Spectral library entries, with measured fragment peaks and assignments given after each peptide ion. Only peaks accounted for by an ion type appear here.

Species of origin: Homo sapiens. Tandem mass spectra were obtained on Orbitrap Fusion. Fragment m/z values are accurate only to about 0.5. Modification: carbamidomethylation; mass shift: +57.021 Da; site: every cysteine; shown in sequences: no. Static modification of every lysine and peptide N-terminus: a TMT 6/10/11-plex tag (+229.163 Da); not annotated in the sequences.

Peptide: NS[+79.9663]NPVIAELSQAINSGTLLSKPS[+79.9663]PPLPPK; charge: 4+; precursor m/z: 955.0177
439.31 11 y6 2+
570.29 33 y3
571.24 48 y8 2+
744.69 11 y10-H3PO4 2+
750.02 36 y9 2+
767.35 37 b12 2+
793.57 36 y10 2+
849.92 25 y11 2+
877.40 8 y6
881.03 17 b14 2+
906.82 9 y12 2+
908.22 6 y13-H3PO4 2+
916.50 17 b6-H2O
934.37 8 b6
985.50 12 y14 2+
1005.37 7 b7
1043.54 8 y8-H3PO4
1051.10 51 b18-H2O 2+
1077.33 13 y16-H2O 2+
1086.32 16 y16 2+
1116.82 40 b19 2+
1141.50 29 y8
1142.49 25 y8 isotope
1160.28 13 b20 2+
1329.91 40 b21-H2O 2+
1338.87 100 b21 2+
Conf.: 95%

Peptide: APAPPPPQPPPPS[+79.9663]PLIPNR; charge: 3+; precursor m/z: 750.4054
283.72 69 b4 2+
301.20 16 b1
332.29 20 b5 2+
369.11 7 y3-NH3
380.75 8 b6 2+
386.10 27 y3
389.78 6 y7-H3PO4 2+
441.28 10 a3
469.21 100 b3
470.18 24 b3 isotope
487.06 10 y9-H3PO4 2+ or y8 2+
499.34 13 y4
535.60 23 y9 2+ or y10-H3PO4 2+
541.84 5 b9 2+
566.26 12 b4
581.46 9 b10-H2O 2+
584.16 44 y10 2+
633.01 12 y11 2+
709.34 24 y6
875.36 13 y8-H3PO4
876.37 10 y7
973.42 14 y8
985.45 19 b8
986.45 8 b8 isotope
1070.47 13 y9
1166.55 20 y11-H3PO4
1167.53 30 y10
1168.47 8 y10 isotope
Conf.: 99%